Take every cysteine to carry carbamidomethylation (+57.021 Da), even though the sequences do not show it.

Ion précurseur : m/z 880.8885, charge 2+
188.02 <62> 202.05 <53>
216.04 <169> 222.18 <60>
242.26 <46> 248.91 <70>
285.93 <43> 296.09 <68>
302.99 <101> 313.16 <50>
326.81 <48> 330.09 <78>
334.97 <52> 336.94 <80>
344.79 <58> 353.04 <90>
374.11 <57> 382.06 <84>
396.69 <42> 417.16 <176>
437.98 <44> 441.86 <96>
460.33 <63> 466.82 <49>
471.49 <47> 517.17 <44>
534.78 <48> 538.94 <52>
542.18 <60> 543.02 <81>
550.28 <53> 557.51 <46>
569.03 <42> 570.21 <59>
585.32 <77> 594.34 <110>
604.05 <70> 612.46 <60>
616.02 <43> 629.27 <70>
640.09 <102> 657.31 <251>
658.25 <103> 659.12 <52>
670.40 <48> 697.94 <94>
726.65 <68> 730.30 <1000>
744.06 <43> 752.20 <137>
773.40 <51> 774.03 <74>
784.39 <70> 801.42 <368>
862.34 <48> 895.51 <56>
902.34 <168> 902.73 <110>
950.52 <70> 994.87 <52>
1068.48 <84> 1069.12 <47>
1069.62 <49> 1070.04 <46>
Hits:
- NTEN(deam)GSAPSTAPTDQNR [high]
Molecular formula: C68H109N23O32 | Calculated mass: 1759.7609 Da | Precursor mass error: +0.9 ppm | Cleavages seen: 6 of 16 | Protein: E3 ubiquitin-protein ligase RNF126 (Rnf126, Q91YL2) | Location: 46-62 | Organism: Mus musculus | Precursor neutral mass: 1759.762 Da | Stretches of unproven order: N1-T2, E3-G5, S6-S9, P12-D14, Q15-R17
Peak labels: 188.02 is a2, 216.04 is b2, 417.16 is y3, 517.17 is b5, 657.31 is b7-H2O, 730.30 is y6, 773.40 is y15²⁺, 784.39 is y7-NH3, 801.42 is y7, 902.34 is y8, 1068.48 is y10-H2O

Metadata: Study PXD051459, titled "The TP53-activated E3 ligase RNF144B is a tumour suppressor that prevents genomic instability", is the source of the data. The material is from Mus musculus. GFP-sorted MEFs lysed in 6 M urea/200 mM ammonium bicarbonate, sonicated, digested with trypsin and Lys-C; 2 µg analysed label-free by LC-MS/MS with a 90 min gradient on an Orbitrap Eclipse; Proteome Discoverer/Mascot search. Experimental condition: material: oncogene-expressing (E1A, HRas G12V) mouse embryonic fibroblasts; genotype: control shRNA (Renilla); medium: DMEM with 10% FBS. For digestion, trypsin was used. For these measurements the instrument was Orbitrap Eclipse and fragmentation was done by HCD. Fragment m/z values are accurate only to about 0.5.